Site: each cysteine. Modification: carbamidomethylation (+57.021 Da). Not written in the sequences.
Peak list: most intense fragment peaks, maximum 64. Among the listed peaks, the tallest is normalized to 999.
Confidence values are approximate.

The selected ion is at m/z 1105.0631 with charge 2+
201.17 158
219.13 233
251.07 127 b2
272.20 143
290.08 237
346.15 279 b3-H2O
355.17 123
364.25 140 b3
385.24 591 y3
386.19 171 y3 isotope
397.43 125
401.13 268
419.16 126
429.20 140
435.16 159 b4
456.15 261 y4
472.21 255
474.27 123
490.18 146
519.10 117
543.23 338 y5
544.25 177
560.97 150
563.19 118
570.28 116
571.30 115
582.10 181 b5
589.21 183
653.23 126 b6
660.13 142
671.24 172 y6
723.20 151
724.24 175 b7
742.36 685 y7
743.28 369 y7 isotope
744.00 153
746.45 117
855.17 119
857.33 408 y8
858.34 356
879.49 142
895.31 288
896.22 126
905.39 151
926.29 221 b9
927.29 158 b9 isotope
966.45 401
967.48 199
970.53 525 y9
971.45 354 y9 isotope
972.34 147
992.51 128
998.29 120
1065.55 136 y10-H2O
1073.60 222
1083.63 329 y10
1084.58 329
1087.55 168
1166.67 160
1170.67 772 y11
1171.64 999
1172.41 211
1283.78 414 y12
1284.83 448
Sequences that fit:
1. YSLAM(ox)AASDISLLDAQSAPLR | 0.99
Mods: oxidation on M5
Formula: C95H157N25O33S
Precursor error: +0.9 ppm
Share of listed intensity explained: 46%
Cleavages seen: 16 of 20
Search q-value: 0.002
Taxon: Bos taurus
Stretches of unproven order: Y1-S2, S8-D9, P19-R21

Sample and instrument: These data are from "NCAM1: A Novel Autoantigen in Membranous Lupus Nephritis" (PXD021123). Sample: Homo sapiens. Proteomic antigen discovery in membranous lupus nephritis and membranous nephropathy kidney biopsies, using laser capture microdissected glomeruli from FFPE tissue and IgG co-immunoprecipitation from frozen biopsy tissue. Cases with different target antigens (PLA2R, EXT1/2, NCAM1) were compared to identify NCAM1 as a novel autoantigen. The digesting enzyme was trypsin. Instrument: Orbitrap Fusion Lumos, HCD. The fragment scans are low resolution (about ±0.5 m/z).